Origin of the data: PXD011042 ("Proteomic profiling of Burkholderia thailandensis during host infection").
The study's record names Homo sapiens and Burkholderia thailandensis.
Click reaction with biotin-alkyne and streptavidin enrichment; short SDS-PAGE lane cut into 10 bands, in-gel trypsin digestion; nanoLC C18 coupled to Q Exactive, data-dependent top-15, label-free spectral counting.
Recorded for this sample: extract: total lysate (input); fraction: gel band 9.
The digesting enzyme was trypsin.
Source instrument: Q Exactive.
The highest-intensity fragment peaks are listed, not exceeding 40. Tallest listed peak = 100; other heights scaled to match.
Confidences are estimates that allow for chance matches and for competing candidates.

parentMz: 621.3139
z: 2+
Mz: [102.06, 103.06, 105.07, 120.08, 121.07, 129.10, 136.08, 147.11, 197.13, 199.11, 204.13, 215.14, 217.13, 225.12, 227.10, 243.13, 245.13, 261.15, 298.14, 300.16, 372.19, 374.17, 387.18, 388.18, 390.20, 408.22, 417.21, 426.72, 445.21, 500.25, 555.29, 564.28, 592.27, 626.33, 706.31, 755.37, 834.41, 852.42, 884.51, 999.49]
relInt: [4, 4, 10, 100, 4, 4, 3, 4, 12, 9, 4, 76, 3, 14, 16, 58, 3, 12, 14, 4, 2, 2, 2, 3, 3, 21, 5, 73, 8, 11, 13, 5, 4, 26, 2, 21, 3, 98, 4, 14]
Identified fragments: y1 = 147.11, y2 = 204.13, y3 = 261.15, y4 = 408.22, y5 = 555.29, y6 = 626.33, y7 = 755.37, y8 = 852.42, y8^2+ = 426.72, y9 = 999.49, y9^2+ = 500.25, b2 = 243.13, b3 = 390.20, b7 = 834.41, y1-H2O = 129.10, b2-H2O = 225.12, b3-H2O = 372.19, a1 = 102.06, a2 = 215.14, PE-CO internal = 199.11, FP-CO internal = 217.13, PE internal = 227.10, FP internal = 245.13, PEA internal = 298.14, FPE internal = 374.17, FPEA internal = 445.21, PEAFF internal = 592.27, imm F = 120.08
Peptide call: ELFPEAFFGGK 99%
Elemental formula: C61H84N12O16
Monoisotopic mass: 1240.6128 Da
Share of listed intensity explained: 91%
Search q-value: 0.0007
Protein's organism: Burkholderia thailandensis
Measured neutral mass: 1240.613 Da